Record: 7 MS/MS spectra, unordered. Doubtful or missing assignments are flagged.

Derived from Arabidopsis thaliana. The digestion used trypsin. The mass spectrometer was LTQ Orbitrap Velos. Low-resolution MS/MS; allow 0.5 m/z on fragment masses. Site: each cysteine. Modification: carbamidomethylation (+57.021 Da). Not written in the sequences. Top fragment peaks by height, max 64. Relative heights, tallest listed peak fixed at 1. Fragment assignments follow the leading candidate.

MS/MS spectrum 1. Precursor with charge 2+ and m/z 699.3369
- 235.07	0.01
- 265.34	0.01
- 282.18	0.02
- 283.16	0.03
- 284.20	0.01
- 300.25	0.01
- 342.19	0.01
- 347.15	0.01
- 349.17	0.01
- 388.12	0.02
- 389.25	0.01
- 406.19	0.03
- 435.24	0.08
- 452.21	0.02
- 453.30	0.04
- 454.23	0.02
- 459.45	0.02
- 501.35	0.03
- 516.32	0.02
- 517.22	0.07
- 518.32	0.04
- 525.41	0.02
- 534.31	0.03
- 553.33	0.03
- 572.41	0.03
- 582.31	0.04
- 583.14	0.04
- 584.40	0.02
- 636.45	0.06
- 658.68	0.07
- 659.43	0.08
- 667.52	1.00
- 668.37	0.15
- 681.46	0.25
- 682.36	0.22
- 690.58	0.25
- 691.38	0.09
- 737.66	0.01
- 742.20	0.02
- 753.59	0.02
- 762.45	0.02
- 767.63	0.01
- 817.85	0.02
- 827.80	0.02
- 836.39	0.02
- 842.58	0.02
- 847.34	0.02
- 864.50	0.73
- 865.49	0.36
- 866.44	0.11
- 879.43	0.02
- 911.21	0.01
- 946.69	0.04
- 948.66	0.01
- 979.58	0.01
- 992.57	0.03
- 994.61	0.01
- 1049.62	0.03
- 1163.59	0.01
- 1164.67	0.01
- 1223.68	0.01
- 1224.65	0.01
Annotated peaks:
b4 406.19
y3 435.24
b5-NH3 517.22
y10 2+ 525.41
b5 534.31
y11 2+ 582.31
y6 636.45
precursor-H2O 2+ 690.58
b7 762.45
y8 864.50
y8 isotope 865.49
y9 992.57
y10 1049.62
Top hit: SM[+15.9949]NGKPMGGSFLR (0.99)
Formula: C58H96N18O18S2
Backbone bonds with an ion: 6 of 12
Observed mass: 1396.659 Da

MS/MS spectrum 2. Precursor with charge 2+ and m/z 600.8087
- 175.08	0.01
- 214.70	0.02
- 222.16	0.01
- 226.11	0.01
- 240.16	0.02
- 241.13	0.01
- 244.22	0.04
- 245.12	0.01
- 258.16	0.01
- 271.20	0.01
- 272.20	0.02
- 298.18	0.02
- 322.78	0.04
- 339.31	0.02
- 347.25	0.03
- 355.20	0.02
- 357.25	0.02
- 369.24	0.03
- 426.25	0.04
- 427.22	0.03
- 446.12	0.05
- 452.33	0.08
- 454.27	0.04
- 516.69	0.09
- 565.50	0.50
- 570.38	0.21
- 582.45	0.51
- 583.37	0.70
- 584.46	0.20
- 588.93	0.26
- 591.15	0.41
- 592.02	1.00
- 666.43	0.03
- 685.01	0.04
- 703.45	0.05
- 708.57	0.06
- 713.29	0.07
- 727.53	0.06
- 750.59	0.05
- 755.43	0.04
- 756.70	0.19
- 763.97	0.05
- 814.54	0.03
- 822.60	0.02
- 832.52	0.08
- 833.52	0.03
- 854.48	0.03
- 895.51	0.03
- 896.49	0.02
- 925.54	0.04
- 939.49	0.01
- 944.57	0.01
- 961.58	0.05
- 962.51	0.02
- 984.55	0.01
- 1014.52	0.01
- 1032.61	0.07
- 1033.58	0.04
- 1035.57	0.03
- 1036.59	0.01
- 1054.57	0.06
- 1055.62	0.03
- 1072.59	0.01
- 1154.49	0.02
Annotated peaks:
b3-H2O 222.16
b3 240.16
y3 347.25
b4 369.24
y9 2+ 516.69
y10 2+ 565.50
precursor-H2O 2+ 592.02
y6 703.45
b7 755.43
y7-H2O 814.54
y7 832.52
y7 isotope 833.52
b8 854.48
b9 925.54
y8 961.58
y8 isotope 962.51
y9 1032.61
y9 isotope 1033.58
b10 1054.57
b10 isotope 1055.62
Top hit: APAEEEKVAEK (0.99)
Formula: C51H85N13O20
Backbone bonds with an ion: 9 of 10
Source protein: Histone H2B.3 (At2g28720, Q9SI96)
Observed mass: 1199.603 Da

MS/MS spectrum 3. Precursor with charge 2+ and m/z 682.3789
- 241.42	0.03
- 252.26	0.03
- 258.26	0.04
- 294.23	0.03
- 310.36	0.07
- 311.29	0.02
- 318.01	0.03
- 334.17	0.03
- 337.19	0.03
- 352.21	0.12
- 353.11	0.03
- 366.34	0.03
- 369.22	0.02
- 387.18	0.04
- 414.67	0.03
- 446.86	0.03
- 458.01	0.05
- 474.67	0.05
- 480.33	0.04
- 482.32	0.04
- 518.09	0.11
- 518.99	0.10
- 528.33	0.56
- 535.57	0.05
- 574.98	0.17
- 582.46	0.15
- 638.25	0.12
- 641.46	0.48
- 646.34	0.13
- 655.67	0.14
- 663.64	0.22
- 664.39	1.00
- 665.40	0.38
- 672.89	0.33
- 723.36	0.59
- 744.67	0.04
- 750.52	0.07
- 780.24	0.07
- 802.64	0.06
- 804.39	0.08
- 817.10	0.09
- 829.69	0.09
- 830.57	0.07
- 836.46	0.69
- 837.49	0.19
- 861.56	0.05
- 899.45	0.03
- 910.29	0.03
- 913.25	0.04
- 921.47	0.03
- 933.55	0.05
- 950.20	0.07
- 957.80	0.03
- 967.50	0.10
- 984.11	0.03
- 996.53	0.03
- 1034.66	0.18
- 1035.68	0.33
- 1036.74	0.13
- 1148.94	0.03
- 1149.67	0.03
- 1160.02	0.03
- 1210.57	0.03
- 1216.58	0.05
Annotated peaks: nothing assigned
Top hit: unidentified
Observed mass: 1362.743 Da

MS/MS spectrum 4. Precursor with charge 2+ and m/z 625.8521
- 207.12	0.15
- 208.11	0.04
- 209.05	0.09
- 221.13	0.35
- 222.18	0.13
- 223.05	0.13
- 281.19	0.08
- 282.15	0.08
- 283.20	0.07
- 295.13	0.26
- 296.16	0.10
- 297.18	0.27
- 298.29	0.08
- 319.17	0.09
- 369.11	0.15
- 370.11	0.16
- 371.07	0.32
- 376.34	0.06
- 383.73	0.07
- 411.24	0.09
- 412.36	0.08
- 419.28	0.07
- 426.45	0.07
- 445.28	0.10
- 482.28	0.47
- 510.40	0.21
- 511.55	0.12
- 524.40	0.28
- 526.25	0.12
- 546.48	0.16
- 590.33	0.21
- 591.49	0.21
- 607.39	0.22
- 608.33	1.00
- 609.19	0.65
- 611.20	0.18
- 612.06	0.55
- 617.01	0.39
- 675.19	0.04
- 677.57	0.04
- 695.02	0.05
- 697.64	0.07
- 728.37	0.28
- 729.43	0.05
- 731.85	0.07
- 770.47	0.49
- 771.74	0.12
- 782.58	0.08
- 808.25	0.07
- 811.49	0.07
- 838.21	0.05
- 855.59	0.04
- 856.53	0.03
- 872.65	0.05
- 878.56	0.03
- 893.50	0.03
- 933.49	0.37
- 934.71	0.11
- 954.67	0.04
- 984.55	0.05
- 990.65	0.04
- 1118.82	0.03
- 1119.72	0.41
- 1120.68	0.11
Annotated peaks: nothing assigned
Top hit: no confident match
Observed mass: 1249.690 Da

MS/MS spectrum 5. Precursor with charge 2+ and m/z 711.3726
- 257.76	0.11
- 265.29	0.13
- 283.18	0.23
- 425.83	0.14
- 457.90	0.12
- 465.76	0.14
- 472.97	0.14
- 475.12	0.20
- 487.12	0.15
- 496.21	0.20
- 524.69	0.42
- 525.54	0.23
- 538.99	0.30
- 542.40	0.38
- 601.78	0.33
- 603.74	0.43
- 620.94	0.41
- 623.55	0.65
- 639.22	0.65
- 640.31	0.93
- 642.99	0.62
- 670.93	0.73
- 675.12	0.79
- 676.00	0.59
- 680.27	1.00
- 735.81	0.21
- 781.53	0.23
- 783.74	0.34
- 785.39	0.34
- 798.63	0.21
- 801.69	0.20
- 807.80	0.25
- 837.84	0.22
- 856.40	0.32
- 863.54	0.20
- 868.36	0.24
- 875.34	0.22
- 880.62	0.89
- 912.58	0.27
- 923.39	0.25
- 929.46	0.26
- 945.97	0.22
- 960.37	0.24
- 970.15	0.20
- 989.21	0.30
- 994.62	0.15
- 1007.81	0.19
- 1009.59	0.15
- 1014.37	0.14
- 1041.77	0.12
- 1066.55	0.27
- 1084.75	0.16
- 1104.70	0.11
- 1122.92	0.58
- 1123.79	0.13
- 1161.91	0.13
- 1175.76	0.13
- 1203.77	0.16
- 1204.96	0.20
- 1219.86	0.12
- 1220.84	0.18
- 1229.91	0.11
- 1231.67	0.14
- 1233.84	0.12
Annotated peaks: nothing assigned
Top hit: not identified
Observed mass: 1420.731 Da

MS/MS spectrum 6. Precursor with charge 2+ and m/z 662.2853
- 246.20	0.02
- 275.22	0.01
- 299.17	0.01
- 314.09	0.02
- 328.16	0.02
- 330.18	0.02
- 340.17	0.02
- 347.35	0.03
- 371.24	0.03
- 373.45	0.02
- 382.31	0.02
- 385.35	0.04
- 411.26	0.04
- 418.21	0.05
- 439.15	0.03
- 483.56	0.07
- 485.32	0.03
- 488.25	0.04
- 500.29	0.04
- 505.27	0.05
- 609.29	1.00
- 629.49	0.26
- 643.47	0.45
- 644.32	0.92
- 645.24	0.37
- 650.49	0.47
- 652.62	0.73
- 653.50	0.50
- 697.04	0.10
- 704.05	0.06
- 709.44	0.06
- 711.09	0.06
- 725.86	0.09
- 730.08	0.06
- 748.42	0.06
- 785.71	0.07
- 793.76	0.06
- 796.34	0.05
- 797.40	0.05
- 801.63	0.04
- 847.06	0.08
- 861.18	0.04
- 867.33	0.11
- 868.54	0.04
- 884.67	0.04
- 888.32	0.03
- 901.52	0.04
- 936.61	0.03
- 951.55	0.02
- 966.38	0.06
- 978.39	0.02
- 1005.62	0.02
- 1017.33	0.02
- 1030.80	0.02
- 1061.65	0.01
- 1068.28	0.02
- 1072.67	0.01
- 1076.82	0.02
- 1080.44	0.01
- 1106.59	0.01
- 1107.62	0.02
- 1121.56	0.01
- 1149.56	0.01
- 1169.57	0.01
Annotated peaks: nothing assigned
Top hit: not identified
Observed mass: 1322.556 Da

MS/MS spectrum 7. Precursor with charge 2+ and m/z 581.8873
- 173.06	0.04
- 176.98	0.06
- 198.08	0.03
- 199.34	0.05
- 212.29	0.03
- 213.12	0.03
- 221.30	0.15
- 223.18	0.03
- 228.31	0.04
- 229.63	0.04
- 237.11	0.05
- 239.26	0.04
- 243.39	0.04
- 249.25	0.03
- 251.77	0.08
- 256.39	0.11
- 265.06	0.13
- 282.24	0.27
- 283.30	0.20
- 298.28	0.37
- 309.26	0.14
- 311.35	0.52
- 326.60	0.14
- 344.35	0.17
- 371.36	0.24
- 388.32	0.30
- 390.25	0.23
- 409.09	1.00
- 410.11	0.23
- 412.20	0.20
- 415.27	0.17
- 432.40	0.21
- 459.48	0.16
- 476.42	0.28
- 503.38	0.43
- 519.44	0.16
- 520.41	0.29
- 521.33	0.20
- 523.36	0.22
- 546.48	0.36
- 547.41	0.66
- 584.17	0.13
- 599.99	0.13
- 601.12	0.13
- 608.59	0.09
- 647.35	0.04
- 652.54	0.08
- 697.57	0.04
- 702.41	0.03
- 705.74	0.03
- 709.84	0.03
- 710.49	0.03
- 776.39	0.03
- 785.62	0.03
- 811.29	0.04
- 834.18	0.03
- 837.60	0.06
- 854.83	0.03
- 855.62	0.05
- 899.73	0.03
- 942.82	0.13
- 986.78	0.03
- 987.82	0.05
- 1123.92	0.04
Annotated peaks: nothing assigned
Top hit: no confident match
Observed mass: 1161.760 Da